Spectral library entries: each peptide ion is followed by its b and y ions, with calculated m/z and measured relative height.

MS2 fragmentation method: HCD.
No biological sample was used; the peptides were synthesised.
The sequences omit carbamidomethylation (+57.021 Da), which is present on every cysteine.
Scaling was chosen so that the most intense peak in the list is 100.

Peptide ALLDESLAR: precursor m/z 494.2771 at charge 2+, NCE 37
175.119;28 y1
185.128;61 b2
246.156;9 y2
298.213;2 b3
359.240;7 y3
446.272;41 y4
575.315;79 y5
629.314;1 b6
690.342;100 y6
803.426;86 y7
916.510;2 y8

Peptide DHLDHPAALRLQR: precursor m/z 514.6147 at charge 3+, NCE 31
175.119;7 y1
253.093;66 b2
366.177;16 b3
462.791;27 y8²⁺
481.204;9 b4
531.320;100 y9²⁺
588.833;51 y10²⁺
618.263;3 b5
645.375;71 y11²⁺

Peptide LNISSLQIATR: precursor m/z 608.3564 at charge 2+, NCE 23
175.119;4 y1
228.134;100 b2
276.167;12 y2
341.218;30 b3
347.204;18 y3
428.250;11 b4
460.288;14 y4
494.793;19 y9²⁺
515.282;3 b5
551.814;7 y10²⁺
588.346;25 y5
628.366;4 b6
701.430;16 y6
756.425;5 b7
788.462;37 y7
869.509;5 b8
875.495;94 y8
940.546;3 b9
988.579;44 y9
1102.621;4 y10

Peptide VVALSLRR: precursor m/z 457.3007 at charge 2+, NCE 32
175.119;100 y1
199.144;61 b2
270.181;33 b3
322.714;13 y5²⁺
358.232;45 y6²⁺
407.767;55 y7²⁺
444.304;7 y3
531.336;24 y4
644.420;20 y5
715.457;69 y6
739.482;19 b7
814.526;10 y7

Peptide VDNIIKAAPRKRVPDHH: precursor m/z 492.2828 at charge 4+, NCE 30
156.077;43 y1
215.103;26 b2
293.136;16 y2
329.146;22 b3
428.574;4 y11³⁺
442.230;5 b4
471.272;17 y12³⁺
508.967;54 y13³⁺
546.662;18 y14³⁺
558.665;20 b15³⁺
571.320;6 y9²⁺
584.676;52 y15³⁺
604.352;28 b16³⁺
606.839;6 y10²⁺
623.018;100 y16³⁺
642.358;22 y11²⁺
706.405;29 y12²⁺
731.454;4 b13²⁺
754.446;2 b7
762.947;35 y13²⁺
819.489;2 y14²⁺

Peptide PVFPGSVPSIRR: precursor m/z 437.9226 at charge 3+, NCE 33
175.119;12 y1
197.128;35 b2
314.698;9 y5²⁺
344.197;4 b3
364.232;2 y6²⁺
407.748;2 y7²⁺
436.259;12 y8²⁺
484.785;100 y9²⁺
531.336;1 y4
558.320;54 y10²⁺
607.854;12 y11²⁺
628.389;20 y5
727.457;1 y6
814.489;2 y7
871.511;4 y8
968.564;2 y9

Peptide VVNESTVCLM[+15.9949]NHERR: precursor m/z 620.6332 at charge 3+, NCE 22
199.144;17 b2
313.187;3 b3
442.230;1 b4
566.261;2 y8²⁺
615.795;3 y9²⁺
666.319;5 y10²⁺
709.835;18 y11²⁺
774.356;12 y12²⁺
831.378;100 y13²⁺
880.912;9 y14²⁺

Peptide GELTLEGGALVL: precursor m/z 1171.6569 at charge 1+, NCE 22
514.287;2 b5
529.334;4 y6
643.330;7 b6
658.377;6 y7
700.351;5 b7
757.373;6 b8
771.461;3 y8
828.410;38 b9
872.509;2 y9
941.494;69 b10
985.593;1 y10
1040.562;100 b11

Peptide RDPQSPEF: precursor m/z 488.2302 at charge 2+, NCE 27
166.086;54 y1
249.127;2 b4²⁺
272.135;11 b2
292.643;5 b5²⁺
295.129;3 y2
341.169;2 b6²⁺
392.182;40 y3
405.691;3 b7²⁺
479.214;13 y4
497.247;29 b4
584.279;100 b5
681.331;1 b6
704.325;2 y6
810.374;80 b7

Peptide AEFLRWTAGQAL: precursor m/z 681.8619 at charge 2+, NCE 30
132.102;48 y1
201.087;76 b2
203.139;100 y2
331.198;8 y3
348.155;37 b3
388.219;8 y4
452.737;8 b7²⁺
459.256;9 y5
461.239;5 b4
488.256;21 b8²⁺
516.767;21 b9²⁺
560.304;4 y6
580.796;33 b10²⁺
616.315;38 b11²⁺
617.341;44 b5
746.383;2 y7
803.420;16 b6
902.484;24 y8
904.468;61 b7
975.505;80 b8
1015.568;15 y9
1032.526;58 b9
1160.585;97 b10
1162.637;17 y10
1231.622;20 b11